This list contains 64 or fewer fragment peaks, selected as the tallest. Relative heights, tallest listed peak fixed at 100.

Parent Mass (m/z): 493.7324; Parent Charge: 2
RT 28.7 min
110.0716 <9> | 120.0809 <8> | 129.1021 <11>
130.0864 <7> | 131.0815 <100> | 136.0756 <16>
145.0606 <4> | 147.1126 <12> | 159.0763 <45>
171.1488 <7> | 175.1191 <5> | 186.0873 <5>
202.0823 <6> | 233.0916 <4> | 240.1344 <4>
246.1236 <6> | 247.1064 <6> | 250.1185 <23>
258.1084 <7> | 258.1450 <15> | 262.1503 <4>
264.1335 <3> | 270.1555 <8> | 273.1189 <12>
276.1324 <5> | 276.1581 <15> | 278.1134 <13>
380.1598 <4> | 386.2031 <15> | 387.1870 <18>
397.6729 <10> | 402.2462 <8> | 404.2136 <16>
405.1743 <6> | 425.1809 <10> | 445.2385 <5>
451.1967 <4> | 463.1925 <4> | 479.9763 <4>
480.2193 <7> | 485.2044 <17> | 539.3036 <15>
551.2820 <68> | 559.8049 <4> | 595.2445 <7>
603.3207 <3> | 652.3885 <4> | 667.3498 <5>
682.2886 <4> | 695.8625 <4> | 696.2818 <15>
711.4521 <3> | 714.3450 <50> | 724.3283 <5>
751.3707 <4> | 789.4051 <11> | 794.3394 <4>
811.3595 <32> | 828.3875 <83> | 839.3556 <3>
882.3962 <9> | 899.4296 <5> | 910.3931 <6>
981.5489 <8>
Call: SANYFQEK (prob. 99%)
Modifications: none | Calculated mass: 985.4505 Da | Precursor error: -0.3 ppm | Matched intensity: 72% | Protein match: U3 small nucleolar RNA-associated protein 4 homolog (UTP4, Q969X6) | Taxon: Homo sapiens | Neutral mass: 985.450 Da
Fragment matches: y1 at 147.1126, y2 at 276.1581, y3 at 404.2136, y4 at 551.2820, y5 at 714.3450, y6 at 828.3875, y7 at 899.4296, b2 at 159.0763, b3 at 273.1189, y1-H2O at 129.1021, y1-NH3 at 130.0864, y2-H2O at 258.1450, y3-H2O at 386.2031, y3-NH3 at 387.1870, y6-NH3 at 811.3595, y7-NH3 at 882.3962, a2 at 131.0815, int AN at 186.0873, int NY-CO at 250.1185, int QE at 258.1084, int FQ at 276.1324, int NY at 278.1134, int FQE at 405.1743, int NYF at 425.1809, imm. F at 120.0809, imm. Y at 136.0756

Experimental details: The sample was obtained from Homo sapiens. Precursor fragmentation: HCD.